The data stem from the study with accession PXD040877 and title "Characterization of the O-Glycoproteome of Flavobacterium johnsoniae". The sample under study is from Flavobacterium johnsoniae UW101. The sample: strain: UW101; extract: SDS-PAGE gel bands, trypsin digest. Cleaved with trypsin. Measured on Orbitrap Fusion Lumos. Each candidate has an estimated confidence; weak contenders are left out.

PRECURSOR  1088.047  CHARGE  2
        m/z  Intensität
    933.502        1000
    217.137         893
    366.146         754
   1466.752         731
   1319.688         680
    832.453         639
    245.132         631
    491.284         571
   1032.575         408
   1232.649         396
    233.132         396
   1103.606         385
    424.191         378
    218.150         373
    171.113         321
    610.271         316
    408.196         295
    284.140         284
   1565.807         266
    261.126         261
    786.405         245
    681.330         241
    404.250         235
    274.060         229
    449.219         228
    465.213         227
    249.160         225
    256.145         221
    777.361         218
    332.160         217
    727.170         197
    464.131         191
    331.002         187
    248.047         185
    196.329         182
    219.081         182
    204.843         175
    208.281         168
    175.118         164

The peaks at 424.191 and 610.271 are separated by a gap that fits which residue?
The step is 186.080; tryptophan (W) has residue mass 186.079 and matches it.

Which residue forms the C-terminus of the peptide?
Lysine, i.e. K.

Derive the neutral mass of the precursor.
Computed: 2174.079 Da. Method: (m/z − 1.00728) × 2.

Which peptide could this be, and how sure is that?
#1 M(ox)IYWVFSEAVTGGNISSVAK | 0.99

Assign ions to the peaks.
933.50 [y10] | 1466.75 [y15] | 1319.69 [y14] | 832.45 [y9] | 491.28 [y5] | 1032.58 [y11] | 1232.65 [y13] | 233.13 [a2] | 1103.61 [y12] | 424.19 [b3] | 218.15 [y2] | 171.11 [internal-AV] | 610.27 [b4] | 1565.81 [y16] | 261.13 [b2] | 404.25 [y4] | 449.22 [internal-YWV]

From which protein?
Glucose sorbosone dehydrogenase (Fjoh_3307, A5FEP9), residues 138 to 157.

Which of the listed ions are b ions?
b2, b3 and b4.

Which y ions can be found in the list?
y2, y4, y5, y9, y10, y11, y12, y13, y14, y15 and y16.